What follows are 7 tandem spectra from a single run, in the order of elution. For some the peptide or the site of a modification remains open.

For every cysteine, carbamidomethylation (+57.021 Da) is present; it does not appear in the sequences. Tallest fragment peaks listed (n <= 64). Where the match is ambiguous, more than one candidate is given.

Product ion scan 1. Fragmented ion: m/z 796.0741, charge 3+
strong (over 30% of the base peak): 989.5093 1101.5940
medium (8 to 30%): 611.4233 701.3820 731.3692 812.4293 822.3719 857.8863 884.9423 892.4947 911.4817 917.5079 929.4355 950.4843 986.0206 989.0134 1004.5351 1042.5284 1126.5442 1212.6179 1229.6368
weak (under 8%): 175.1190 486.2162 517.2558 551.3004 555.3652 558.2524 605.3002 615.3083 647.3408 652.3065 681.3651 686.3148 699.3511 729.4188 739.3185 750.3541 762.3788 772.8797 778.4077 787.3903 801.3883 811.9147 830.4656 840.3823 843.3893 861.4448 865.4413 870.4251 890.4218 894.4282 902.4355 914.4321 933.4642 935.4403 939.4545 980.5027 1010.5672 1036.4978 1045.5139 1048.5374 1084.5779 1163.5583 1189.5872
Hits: {"DGLEALQDEGKQPSSTSSPLAVR at M+1": "good"}
Mods: none; Chemical formula: C99H165N29O39; Cleavages seen: 10 of 22; Residues whose order the peaks leave open: D1-E4, L6-K11, P19-V22
Peak labels: 175.1190 [y1]; 486.2162 [b5]; 551.3004 [y11^2]; 555.3652 [y5]; 729.4188 [y7]; 830.4656 [y8]; 884.9423 [y17-H2O^2]; 917.5079 [y9]; 950.4843 [y18^2]; 986.0206 [y19^2]; 1004.5351 [y10]; 1084.5779 [y11-NH3]; 1101.5940 [y11]; 1212.6179 [y12-NH3]; 1229.6368 [y12]

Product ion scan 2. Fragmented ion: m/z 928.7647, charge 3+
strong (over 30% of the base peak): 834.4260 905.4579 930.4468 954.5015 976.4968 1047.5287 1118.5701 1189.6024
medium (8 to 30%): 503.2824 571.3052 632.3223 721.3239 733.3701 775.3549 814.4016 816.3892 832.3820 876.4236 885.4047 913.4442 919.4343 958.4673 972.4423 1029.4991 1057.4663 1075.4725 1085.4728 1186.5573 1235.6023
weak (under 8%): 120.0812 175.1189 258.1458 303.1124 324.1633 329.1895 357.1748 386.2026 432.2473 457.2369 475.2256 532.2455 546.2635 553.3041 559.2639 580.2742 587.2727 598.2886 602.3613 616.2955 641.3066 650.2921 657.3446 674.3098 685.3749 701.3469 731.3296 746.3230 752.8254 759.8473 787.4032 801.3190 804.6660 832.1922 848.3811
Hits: {"GKEATEETSAEASACAAAAAATTEAGEVK at M+2": "good"}
Mods: only the fixed ones; Chemical formula: C111H184N32O49S; Cleavages seen: 12 of 28; From protein: Non-specific serine/threonine protein kinase (TGRH88_082760, A0A7J6K7J5); Residues whose order the peaks leave open: G1-A4, T5-E6, E7-A16, G26-K29
Peak labels: 258.1458 [internal-KE]; 303.1124 [internal-ACA]; 357.1748 [internal-AGEV]; 386.2026 [b4]; 432.2473 [y4]; 503.2824 [y5]; 598.2886 [b6-H2O]; 616.2955 [b6]; 632.3223 [y6]; 733.3701 [y7]; 752.8254 [b15-H2O^2]; 816.3892 [y18-H2O^2]; 834.4260 [y8]; 905.4579 [y9]; 958.4673 [y10-H2O]; 976.4968 [y10]; 1047.5287 [y11]; 1075.4725 [y23-NH3^2]; 1118.5701 [y12]; 1189.6024 [y13]

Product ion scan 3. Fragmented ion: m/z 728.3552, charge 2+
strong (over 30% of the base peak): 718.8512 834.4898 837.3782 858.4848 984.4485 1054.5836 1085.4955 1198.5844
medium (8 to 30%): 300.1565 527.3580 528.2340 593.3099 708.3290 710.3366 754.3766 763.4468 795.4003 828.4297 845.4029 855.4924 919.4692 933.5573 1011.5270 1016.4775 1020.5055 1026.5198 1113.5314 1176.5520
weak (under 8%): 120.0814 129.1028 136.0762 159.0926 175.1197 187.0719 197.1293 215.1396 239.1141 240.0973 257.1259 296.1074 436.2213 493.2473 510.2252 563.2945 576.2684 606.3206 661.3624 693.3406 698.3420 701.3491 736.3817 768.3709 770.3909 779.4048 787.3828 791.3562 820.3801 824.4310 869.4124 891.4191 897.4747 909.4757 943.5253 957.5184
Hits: {"QQLTFEDSLMSR at M+1": "firm"}
Mods: none; Chemical formula: C61H99N17O22S; Cleavages seen: 7 of 11; From protein: DNA replication licensing factor, putative (BN1205_037560, A0A0F7VB69); Residues whose order the peaks leave open: S8-S11
Peak labels: 120.0814 [imm(F)]; 175.1197 [y1]; 197.1293 [internal-LT-H2O]; 215.1396 [internal-LT]; 239.1141 [b2-H2O]; 240.0973 [b2-NH3]; 257.1259 [b2]; 593.3099 [y5]; 708.3290 [y6]; 718.8512 [precursor-H2O^2]; 837.3782 [y7]; 984.4485 [y8]; 1085.4955 [y9]; 1198.5844 [y10]

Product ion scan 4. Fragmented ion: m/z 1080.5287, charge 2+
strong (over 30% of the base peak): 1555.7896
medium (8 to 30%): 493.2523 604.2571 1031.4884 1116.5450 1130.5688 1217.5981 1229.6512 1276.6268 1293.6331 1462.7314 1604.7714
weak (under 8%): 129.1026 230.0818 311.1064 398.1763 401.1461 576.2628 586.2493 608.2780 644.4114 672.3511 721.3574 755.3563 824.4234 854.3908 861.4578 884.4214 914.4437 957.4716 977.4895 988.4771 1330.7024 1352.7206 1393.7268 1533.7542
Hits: {"DSSGKEPQISVFYIDFGNR at M+1": "firm"}
Mods: none; Chemical formula: C96H143N25O32; Cleavages seen: 9 of 18; From protein: Nuclease and tudor domain-containing protein (BN1205_035920, B9PNS2); Residues whose order the peaks leave open: D1-E6, P7-Q8, F16-R19
Peak labels: 493.2523 [y4]; 576.2628 [a6]; 586.2493 [b6-H2O]; 604.2571 [b6]; 608.2780 [y5]; 721.3574 [y6]; 884.4214 [y7]; 1031.4884 [y8]; 1130.5688 [y9]; 1217.5981 [y10]; 1330.7024 [y11]; 1533.7542 [b14-H2O]; 1555.7896 [y13]

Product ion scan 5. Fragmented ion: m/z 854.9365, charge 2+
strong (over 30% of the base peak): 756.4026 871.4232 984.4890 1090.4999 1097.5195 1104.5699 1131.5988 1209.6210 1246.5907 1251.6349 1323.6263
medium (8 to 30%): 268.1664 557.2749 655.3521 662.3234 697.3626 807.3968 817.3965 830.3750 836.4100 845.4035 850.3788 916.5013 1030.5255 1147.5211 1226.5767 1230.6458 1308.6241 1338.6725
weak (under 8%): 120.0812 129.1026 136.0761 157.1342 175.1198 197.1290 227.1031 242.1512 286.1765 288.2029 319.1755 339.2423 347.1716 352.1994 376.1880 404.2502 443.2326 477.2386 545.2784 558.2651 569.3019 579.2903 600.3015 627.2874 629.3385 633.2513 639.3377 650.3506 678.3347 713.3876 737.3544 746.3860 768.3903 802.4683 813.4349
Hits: {"QAFLDFLDTPAQSPR at M+3": "firm"}
Mods: none; Chemical formula: C77H116N20O24; Cleavages seen: 7 of 14; Residues whose order the peaks leave open: Q1-F3, F6-L7, P10-P14
Peak labels: 120.0812 [imm(F)]; 175.1198 [y1]; 319.1755 [a3]; 347.1716 [b3]; 376.1880 [internal-FLD]; 443.2326 [b4-NH3]; 557.2749 [b5-H2O]; 558.2651 [b5-NH3]; 655.3521 [y6]; 756.4026 [y7]; 871.4232 [y8]; 1131.5988 [y10]; 1246.5907 [y11]

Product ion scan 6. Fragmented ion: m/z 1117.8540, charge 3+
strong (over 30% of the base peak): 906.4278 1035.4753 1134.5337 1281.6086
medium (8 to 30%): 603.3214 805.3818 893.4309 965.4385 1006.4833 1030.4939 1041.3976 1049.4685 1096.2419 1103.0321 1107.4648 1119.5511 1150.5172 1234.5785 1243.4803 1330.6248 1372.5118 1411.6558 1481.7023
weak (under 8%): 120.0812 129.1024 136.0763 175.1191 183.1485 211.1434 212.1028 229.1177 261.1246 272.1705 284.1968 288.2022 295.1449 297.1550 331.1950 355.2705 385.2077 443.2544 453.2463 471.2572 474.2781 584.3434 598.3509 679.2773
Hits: {"IIGVGSAVPTHEMTNDDMAEFVETSDEWIR at M+2": "fair", "IIGVGSAVPTHEMTN[+0.9840]DDMAEFVETSDEWIR at M+1": "speculative"}
Peak labels for the first candidate: 120.0812 [imm(F)]; 175.1191 [y1]; 229.1177 [internal-VE]; 284.1968 [b3]; 288.2022 [y2]; 474.2781 [y3]; 598.3509 [b7]; 603.3214 [y4]; 805.3818 [y6]; 906.4278 [y7]; 1035.4753 [y8]; 1134.5337 [y9]; 1281.6086 [y10]; 1481.7023 [y12]

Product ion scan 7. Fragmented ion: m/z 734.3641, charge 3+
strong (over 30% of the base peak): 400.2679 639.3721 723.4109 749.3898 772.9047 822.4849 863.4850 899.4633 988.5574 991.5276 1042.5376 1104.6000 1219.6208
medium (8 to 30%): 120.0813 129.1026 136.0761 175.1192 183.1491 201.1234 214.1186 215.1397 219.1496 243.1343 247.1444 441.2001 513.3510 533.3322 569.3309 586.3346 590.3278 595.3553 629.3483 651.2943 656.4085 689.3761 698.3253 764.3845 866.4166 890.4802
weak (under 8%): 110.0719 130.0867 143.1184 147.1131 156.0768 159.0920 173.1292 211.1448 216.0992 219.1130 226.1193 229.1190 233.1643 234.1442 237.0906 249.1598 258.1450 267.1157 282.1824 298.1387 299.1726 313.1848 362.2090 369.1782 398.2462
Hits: {"FVYMDPLDDLEIYADPKR at M+1": "firm"}
Mods: none; Chemical formula: C101H150N22O31S; Cleavages seen: 10 of 17; From protein: RNA pseudouridine synthase domain containing protein (BN1205_108140, B9QMH6); Residues whose order the peaks leave open: F1-V2, Y3-D5, P6-L7, E11-I12, A14-D15, P16-K17
Peak labels: 120.0813 [imm(F)]; 136.0761 [imm(Y)]; 175.1192 [y1]; 219.1496 [a2]; 247.1444 [b2]; 400.2679 [y3]; 441.2001 [internal-DPLD]; 586.3346 [y5]; 749.3898 [y6]; 764.3845 [y13-NH3^2]; 772.9047 [y13^2]; 866.4166 [b7]; 991.5276 [y8]; 1104.6000 [y9]; 1219.6208 [y10]

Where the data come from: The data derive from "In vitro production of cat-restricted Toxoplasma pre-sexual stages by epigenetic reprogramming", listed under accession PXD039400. The study's record names Homo sapiens and Toxoplasma gondii RH. Infected human fibroblasts were lysed in cell lysis buffer. Proteins were stacked on a NuPAGE gel and digested in-gel with trypsin. NanoLC-MS/MS used a 200 cm µPAC column, a 360-min gradient and a Q Exactive HF. Conditions of this sample: strain: RH AP2XII-1 mAID / AP2XI-2 mAID; material: infected human foreskin fibroblast cells; genotype: AP2XII-1 and AP2XI-2 conditional double knockdown (auxin-inducible degron); treatment: indole-3-acetic acid (AP2 depletion); time: 48 h; medium: DMEM with 10% fetal bovine serum. Digestion enzyme: trypsin. Instrument | Q Exactive HF.